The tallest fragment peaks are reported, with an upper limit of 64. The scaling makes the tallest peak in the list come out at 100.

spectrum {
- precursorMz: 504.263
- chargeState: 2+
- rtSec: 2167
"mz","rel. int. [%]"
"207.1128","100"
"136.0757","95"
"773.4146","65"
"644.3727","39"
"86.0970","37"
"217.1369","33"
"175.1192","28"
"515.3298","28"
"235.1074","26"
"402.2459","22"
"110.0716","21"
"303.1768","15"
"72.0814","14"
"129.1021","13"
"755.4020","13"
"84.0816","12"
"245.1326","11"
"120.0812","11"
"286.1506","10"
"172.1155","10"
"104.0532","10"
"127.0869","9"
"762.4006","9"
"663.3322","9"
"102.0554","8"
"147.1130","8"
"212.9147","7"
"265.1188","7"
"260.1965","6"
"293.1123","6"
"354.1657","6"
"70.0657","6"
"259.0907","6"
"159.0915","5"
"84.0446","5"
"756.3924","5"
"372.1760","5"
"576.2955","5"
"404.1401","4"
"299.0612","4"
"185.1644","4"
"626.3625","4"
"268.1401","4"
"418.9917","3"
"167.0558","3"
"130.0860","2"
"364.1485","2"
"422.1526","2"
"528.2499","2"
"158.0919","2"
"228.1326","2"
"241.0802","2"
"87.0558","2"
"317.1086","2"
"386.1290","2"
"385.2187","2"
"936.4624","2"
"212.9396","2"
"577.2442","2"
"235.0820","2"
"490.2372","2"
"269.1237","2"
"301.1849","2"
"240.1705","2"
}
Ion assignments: y1 175.12, y2 303.18, y3 402.25, y4 515.33, y5 644.37, y6 773.41, b2 235.11, b3 364.15, y1-NH3 158.09, y2-NH3 286.15, y3-NH3 385.22, y5-H2O 626.36, y6-H2O 755.40, y6-NH3 756.39, a2 207.11, VQ internal 228.13, EE-H2O internal 241.08, EE internal 259.09, YE-CO internal 265.12, YE internal 293.11, EEL-H2O internal 354.17, EEL internal 372.18, YEE internal 422.15, imm. V 72.08, imm. E-H2O 84.04, imm. L/I 86.10, imm. E 102.06, imm. Y 136.08
ID: AYEELVQR, probability 99%
Modified residues: none
Chemical formula: C44H70N12O15
Monoisotopic mass: 1006.5084 Da
Explained intensity: 70%
Cleavages seen: 6 of 7
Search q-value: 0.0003
Observed mass: 1006.511 Da
Order taken from the database: A1-Y2

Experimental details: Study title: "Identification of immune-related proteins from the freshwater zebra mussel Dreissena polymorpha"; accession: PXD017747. Organism(s): Dreissena polymorpha. Protein digestion was performed with trypsin. Acquisition instrument: Q Exactive HF.